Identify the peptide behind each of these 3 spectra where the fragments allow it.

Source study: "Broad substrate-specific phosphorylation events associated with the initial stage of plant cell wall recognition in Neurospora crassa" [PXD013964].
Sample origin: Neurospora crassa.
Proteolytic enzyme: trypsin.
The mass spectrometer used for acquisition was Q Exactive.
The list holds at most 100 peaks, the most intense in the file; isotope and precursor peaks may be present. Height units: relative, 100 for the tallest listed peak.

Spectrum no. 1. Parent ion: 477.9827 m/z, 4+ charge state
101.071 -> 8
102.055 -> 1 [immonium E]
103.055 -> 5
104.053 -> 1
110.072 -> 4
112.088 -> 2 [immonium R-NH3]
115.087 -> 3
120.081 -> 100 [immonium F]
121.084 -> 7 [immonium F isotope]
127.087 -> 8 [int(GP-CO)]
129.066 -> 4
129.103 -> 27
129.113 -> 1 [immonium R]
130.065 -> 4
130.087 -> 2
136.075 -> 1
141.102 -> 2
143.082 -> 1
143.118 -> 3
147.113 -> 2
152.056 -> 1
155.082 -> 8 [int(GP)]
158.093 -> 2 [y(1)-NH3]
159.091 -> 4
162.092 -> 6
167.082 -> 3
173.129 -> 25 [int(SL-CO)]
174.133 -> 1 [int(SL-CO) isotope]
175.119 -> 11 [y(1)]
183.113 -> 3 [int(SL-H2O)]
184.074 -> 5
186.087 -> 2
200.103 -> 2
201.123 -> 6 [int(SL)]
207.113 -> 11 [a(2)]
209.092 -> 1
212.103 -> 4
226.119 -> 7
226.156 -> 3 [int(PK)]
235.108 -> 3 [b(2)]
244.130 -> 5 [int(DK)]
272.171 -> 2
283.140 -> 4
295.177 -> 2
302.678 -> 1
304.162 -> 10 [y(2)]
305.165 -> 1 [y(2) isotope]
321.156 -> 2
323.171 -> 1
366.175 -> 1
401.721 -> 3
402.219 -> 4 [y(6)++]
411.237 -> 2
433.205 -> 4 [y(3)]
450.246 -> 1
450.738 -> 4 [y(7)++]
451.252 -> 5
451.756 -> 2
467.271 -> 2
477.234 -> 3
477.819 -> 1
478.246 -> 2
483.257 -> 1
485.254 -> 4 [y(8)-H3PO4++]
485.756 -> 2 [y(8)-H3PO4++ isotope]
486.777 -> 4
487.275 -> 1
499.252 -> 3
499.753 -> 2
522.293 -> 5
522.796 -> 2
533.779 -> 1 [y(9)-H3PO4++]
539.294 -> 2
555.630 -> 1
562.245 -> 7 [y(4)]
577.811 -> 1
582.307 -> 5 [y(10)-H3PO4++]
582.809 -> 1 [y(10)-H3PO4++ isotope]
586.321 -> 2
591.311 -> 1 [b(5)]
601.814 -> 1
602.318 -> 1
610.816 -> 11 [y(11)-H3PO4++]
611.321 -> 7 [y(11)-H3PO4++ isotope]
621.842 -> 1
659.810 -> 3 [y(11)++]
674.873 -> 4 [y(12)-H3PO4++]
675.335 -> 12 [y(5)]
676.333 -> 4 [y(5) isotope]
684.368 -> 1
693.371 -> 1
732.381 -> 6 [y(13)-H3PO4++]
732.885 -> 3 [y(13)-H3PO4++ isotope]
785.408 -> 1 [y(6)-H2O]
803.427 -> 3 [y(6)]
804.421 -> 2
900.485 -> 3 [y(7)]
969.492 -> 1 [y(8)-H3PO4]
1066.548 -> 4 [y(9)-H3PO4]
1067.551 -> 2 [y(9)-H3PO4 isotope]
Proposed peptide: FSLDKGPPS(+79.97)PKLEEER
ID confidence: 0.99
Mods: phosphorylation on S9; Calculated monoisotopic mass: 1907.9030 Da; Protein's organism: Neurospora crassa

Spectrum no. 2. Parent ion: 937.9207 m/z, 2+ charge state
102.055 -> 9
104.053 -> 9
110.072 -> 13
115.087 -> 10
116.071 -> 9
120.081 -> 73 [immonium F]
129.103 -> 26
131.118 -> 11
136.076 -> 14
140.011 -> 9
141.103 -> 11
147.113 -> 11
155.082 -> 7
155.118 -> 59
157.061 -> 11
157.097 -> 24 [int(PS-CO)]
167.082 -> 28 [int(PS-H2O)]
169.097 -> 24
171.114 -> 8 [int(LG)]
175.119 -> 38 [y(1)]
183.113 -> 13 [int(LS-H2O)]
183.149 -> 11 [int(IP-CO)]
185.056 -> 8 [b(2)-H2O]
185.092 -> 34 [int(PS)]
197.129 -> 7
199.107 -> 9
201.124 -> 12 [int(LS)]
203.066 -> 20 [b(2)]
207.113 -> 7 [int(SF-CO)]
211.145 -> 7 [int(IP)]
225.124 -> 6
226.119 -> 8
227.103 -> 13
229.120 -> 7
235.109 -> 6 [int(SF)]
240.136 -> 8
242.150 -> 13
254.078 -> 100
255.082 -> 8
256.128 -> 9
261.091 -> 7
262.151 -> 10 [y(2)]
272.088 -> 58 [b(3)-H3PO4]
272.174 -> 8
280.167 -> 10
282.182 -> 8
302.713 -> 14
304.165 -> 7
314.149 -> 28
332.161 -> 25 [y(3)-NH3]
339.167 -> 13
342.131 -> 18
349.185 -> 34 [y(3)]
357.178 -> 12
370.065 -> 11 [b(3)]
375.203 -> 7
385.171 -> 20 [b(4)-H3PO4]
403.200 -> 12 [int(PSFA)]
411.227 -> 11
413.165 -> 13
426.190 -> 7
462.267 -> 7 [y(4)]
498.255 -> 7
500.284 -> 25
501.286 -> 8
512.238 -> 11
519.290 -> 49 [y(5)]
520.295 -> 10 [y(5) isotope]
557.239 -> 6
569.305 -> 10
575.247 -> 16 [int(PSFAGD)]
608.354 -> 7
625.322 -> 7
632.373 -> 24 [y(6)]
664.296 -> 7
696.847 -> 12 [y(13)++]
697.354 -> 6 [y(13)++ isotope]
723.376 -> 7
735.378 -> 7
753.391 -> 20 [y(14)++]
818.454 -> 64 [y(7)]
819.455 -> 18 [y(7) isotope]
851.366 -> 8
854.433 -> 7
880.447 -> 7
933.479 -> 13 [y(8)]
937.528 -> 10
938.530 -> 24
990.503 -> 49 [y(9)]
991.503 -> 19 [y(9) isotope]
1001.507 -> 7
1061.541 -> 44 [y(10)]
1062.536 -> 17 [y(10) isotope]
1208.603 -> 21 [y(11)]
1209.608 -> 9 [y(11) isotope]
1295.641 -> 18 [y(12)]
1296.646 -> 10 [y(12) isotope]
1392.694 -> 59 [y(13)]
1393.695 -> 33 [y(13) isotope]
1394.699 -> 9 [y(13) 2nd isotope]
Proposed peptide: DSS(+79.97)IPSFAGDWLGLSSR
ID confidence: 0.85
Other candidates: DS(+79.97)SIPSFAGDWLGLSSR, probability 0.15
The peaks do not settle the modification site.
Mods: phosphorylation on S3; Calculated monoisotopic mass: 1873.8248 Da; Protein's organism: Neurospora crassa

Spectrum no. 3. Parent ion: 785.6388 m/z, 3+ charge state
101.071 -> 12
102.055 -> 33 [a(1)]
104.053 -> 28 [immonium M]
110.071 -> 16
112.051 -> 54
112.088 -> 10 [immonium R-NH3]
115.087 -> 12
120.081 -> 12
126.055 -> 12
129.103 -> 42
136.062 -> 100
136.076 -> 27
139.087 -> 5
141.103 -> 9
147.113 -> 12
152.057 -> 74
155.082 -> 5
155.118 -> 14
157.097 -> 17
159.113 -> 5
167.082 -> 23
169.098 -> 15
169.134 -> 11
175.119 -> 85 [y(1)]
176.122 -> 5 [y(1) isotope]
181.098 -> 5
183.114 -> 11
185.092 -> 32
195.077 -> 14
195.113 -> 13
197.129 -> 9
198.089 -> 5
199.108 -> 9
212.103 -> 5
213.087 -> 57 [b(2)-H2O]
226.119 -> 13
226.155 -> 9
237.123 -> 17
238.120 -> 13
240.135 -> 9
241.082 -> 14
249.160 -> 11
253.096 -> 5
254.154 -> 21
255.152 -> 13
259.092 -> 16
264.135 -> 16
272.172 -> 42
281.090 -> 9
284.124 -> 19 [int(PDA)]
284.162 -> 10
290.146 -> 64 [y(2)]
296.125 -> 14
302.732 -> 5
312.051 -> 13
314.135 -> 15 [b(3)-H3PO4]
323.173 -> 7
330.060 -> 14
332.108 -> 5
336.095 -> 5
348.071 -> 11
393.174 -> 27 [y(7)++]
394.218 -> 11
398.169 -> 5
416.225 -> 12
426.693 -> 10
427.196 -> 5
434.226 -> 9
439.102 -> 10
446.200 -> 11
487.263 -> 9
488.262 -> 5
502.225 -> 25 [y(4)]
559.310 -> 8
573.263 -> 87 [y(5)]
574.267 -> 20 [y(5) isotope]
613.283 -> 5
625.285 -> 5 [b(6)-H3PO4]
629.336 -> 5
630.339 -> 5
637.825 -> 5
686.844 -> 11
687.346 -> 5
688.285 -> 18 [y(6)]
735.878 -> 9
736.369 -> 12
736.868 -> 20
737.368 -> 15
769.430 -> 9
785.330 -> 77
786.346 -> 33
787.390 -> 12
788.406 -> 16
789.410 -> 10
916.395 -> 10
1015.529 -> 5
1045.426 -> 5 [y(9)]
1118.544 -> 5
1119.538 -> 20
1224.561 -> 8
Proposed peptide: ETT(+79.97)PDVGSANEEEMPDAPDDR
ID confidence: 0.45
Other candidates: ET(+79.97)TPDVGSANEEEMPDAPDDR, probability 0.30; ETTPDVGS(+79.97)ANEEEMPDAPDDR, probability 0.25
The peaks do not settle the modification site.
Protein's organism: Neurospora crassa